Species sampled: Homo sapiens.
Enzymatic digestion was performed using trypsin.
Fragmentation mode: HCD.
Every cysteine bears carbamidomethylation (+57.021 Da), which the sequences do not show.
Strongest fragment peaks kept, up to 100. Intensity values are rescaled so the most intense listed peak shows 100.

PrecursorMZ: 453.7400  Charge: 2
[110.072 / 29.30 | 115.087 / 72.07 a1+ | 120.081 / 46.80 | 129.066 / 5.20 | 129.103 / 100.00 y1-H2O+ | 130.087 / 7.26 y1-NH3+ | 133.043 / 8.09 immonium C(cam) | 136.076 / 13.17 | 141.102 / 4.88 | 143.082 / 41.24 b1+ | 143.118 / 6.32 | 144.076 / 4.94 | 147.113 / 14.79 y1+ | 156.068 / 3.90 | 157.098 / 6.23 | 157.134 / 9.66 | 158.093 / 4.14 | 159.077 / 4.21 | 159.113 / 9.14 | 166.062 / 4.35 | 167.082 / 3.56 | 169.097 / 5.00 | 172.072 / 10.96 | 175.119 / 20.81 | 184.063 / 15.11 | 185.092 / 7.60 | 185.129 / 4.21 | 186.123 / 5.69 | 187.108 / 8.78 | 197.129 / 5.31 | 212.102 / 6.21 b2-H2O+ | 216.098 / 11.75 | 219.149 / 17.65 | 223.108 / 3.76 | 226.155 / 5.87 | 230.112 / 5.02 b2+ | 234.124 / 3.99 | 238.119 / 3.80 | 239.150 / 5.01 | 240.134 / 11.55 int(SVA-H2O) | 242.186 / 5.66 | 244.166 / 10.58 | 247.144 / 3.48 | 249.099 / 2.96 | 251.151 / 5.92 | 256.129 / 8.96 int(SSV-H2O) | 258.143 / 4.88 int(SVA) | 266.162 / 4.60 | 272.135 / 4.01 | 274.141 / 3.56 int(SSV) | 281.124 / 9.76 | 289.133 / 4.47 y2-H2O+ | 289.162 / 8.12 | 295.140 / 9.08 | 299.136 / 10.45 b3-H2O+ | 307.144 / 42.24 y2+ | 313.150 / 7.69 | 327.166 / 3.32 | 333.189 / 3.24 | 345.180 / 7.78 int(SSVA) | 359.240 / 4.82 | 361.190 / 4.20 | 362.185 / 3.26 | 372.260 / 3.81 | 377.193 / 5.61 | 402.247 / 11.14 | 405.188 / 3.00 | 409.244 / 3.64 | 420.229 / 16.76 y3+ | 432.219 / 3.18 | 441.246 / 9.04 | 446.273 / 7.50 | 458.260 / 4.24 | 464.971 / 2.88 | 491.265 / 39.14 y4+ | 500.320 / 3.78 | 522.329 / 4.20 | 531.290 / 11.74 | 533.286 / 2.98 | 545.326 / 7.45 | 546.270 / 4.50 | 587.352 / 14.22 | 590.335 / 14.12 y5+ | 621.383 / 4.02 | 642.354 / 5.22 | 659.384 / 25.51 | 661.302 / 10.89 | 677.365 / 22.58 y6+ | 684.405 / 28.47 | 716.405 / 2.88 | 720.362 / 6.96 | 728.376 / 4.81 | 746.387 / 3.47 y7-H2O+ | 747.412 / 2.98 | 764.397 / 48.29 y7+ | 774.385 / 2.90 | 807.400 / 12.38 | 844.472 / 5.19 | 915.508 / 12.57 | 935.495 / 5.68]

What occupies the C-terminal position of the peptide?
That is lysine (K).

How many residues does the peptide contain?
Residue count: 8.

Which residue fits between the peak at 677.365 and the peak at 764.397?
Peak-to-peak difference 87.032; matches serine (S), residue mass 87.032.

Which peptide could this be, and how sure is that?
{"(+43.01)-VSSVALCK": "firm, 99%"}

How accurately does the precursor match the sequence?
From the calculated m/z, 453.7393, an error of +1.5 ppm follows.

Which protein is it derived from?
Importin-9 (IPO9, Q96P70), residues 858 to 865.

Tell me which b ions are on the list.
b1 and b2.

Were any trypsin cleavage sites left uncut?
No.